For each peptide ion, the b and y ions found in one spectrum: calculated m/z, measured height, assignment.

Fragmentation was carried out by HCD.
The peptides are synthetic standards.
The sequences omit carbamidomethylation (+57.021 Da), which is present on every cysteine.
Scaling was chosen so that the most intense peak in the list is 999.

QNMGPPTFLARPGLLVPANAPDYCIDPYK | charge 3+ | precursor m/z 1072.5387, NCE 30
147.113 176 y1
243.109 529 b2
310.176 167 y2
374.149 166 b3
407.229 999 y3
431.171 75 b4
522.256 154 y4
635.340 64 y5
678.300 66 y11²⁺
726.324 59 b7
795.371 68 y6
958.434 256 y7
986.476 54 b9
1057.514 58 b10
1170.514 479 y9
1213.615 63 b11
1241.551 103 y10
1245.646 52 y22²⁺
1296.170 60 y23²⁺
1344.696 160 y24²⁺
1355.594 206 y11
1393.223 180 y25²⁺
1421.734 200 y26²⁺
1426.631 60 y12
1523.683 500 y13
1692.925 51 b16

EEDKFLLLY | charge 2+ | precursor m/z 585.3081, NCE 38
182.081 999 y1
259.092 45 b2
295.165 339 y2
374.119 32 b3
408.249 4 y3
502.214 97 b4
649.283 128 b5
762.367 204 b6
875.451 91 b7
988.535 6 b8

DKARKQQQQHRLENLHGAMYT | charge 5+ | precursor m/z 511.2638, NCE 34
120.066 999 y1
244.129 32 b2
283.129 67 y2
300.185 20 b5²⁺
364.214 40 b6²⁺
428.243 21 b7²⁺
549.633 44 b13³⁺
556.302 40 b9²⁺
587.647 368 b14³⁺
624.831 24 b10²⁺
625.342 552 b15³⁺
671.028 151 b16³⁺
690.035 632 b17³⁺
713.714 440 b18³⁺
757.394 59 b19³⁺
759.424 28 b12²⁺
823.945 42 b13²⁺
880.967 129 b14²⁺
937.509 142 b15²⁺

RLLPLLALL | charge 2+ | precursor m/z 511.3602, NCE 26
132.102 55 y1
240.668 6 b4²⁺
245.186 202 y2
297.210 8 b5²⁺
316.223 18 y3
353.752 191 b6²⁺
383.277 28 b3
389.271 259 b7²⁺
445.813 16 b8²⁺
593.413 150 b5
639.444 14 y6
706.497 317 b6
777.535 999 b7
890.619 157 b8

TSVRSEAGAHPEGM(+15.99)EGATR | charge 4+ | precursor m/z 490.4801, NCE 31
175.119 57 y1
189.087 157 b2
202.616 22 y4²⁺
276.167 142 y2
330.669 24 b6²⁺
347.204 215 y3
404.225 461 y4
427.206 62 b13³⁺
476.217 37 b14³⁺
482.214 347 y9²⁺
498.746 133 b10²⁺
533.268 251 y5
538.239 32 b16³⁺
557.922 88 y16³⁺
586.262 863 y11²⁺
590.944 518 y17³⁺
611.794 67 b12²⁺
614.772 62 y12²⁺
619.955 999 y18³⁺
640.305 617 b13²⁺
650.291 100 y13²⁺
660.331 63 b6
713.823 286 b14²⁺
714.812 111 y14²⁺
737.325 58 y7
859.427 122 b9
963.420 96 y9
996.486 68 b10

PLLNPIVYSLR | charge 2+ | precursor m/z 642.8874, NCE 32
175.119 330 y1
211.144 999 b2
288.203 77 y2
324.228 300 b3
375.235 64 y3
424.255 130 y7²⁺
438.271 288 b4
535.324 41 b5
538.298 82 y4
637.367 137 y5
750.451 45 y6
847.504 790 y7
961.547 377 y8
1074.631 345 y9

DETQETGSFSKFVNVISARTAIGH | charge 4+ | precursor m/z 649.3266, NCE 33
156.077 999 y1
213.098 450 y2
245.077 992 b2
326.182 84 y3
346.124 160 b3
363.206 52 y7²⁺
397.219 26 y4
406.722 69 y8²⁺
462.261 22 y13³⁺
463.264 153 y9²⁺
474.183 24 b4
498.267 29 y5
504.960 43 y14³⁺
512.799 75 y10²⁺
533.970 60 y15³⁺
569.820 198 y11²⁺
582.993 82 y16³⁺
603.226 29 b5
612.004 74 y17³⁺
619.354 150 y12²⁺
631.011 281 y18³⁺
654.368 38 y6
664.694 428 y19³⁺
692.888 159 y13²⁺
704.273 11 b6
707.708 395 y20³⁺
725.405 81 y7
750.394 90 y21³⁺
756.936 94 y14²⁺
784.077 137 y22³⁺
800.452 123 y15²⁺
812.437 386 y8
873.986 60 y16²⁺
917.502 31 y17²⁺
925.521 228 y9
946.013 113 y18²⁺
996.537 78 y19²⁺
1024.590 45 y10
1061.058 80 y20²⁺
1138.633 73 y11
1237.701 22 y12

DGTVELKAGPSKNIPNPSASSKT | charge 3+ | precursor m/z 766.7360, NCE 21
120.066 43 y1
248.160 31 y2
274.103 149 b3
335.193 32 y3
373.172 48 b4
422.225 77 y4
444.725 153 y9²⁺
502.214 87 b5
558.288 123 y11²⁺
592.320 68 b12²⁺
615.298 98 b6
649.341 186 b13²⁺
677.346 159 y7
705.883 999 b14²⁺
714.378 75 y14²⁺
742.889 200 y15²⁺
743.393 150 b7
778.407 162 y16²⁺
811.431 301 b16²⁺
814.430 69 b8
842.455 193 y17²⁺
871.452 47 b9
888.442 827 y9
898.997 161 y18²⁺
938.992 109 b19²⁺
963.518 153 y19²⁺
982.508 52 b20²⁺
1013.052 107 y20²⁺
1026.024 173 b21²⁺
1115.569 56 y11

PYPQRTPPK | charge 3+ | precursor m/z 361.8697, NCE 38
147.113 331 y1
244.166 999 y2
261.123 322 b2
321.672 190 b5²⁺
341.218 656 y3
372.195 290 b6²⁺
412.243 537 y7²⁺
726.426 697 y6
823.478 326 y7

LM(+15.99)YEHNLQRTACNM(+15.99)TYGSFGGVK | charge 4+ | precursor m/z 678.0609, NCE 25
147.113 38 y1
261.127 57 b2
303.203 13 y3
326.177 9 y7²⁺
360.224 40 y4
402.671 15 b6²⁺
407.708 88 y8²⁺
458.232 27 y9²⁺
459.213 12 b7²⁺
507.293 59 y5
511.903 19 b12³⁺
523.242 26 b8²⁺
531.750 28 y10²⁺
549.917 191 b13³⁺
588.771 13 y11²⁺
594.325 116 y6
598.929 421 b14³⁺
601.293 21 b9²⁺
632.611 119 b15³⁺
651.346 999 y7
687.335 63 b11²⁺
719.670 20 y19³⁺
767.350 135 b12²⁺
814.409 579 y8
824.372 493 b13²⁺
832.880 19 y15²⁺
866.051 22 y22³⁺
897.890 152 b14²⁺
915.457 300 y9
948.414 161 b15²⁺

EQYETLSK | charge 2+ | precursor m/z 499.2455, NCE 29
147.113 105 y1
234.145 422 y2
258.108 112 b2
347.229 200 y3
370.695 125 y6²⁺
421.172 6 b3
434.724 8 y7²⁺
448.277 544 y4
577.319 440 y5
740.383 999 y6
868.441 18 y7